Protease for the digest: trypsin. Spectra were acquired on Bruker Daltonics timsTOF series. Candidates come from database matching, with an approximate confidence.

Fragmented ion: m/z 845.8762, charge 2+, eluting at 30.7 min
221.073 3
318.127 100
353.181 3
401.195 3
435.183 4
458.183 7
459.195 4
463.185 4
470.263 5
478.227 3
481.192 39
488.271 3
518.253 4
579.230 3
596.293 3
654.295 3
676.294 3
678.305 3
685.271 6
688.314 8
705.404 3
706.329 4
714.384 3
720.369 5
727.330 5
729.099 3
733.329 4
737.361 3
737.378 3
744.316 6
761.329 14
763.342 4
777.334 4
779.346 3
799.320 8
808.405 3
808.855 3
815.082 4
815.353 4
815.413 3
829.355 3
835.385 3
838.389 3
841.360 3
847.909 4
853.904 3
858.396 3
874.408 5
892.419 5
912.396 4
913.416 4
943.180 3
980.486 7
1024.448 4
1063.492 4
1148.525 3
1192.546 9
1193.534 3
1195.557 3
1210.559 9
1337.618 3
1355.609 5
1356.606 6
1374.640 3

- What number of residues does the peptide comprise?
  Residue count: 15.

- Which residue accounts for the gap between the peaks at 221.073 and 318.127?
  The gap is 97.054, which matches proline (P), residue mass 97.053.

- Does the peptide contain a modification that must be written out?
  Yes (carbamidomethylation on C6).

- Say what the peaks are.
    318.127 y3
  481.192 y4
  761.329 b7-H2O
  1210.559 b11
  1192.546 b11-H2O
  799.320 y7
  685.271 y6
  1356.606 b12-NH3
  470.263 b5-H2O
  892.419 b8
  874.408 b8-H2O
  1355.609 b12-H2O
  463.185 y4-H2O
  912.396 y8
  1063.492 b10
  488.271 b5
  1193.534 b11-NH3
  779.346 b7
  221.073 y2

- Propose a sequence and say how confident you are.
  #1 SVSLTC(+57.02)MINGFYPSD [99%]

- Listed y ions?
  y2, y3, y4, y6, y7 and y8.

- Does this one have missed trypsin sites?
  No site was missed.

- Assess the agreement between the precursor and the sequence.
  By calculation the m/z is 845.8762, which means an error of 0.0 ppm.

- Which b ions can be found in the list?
  b5, b7, b8, b10 and b11.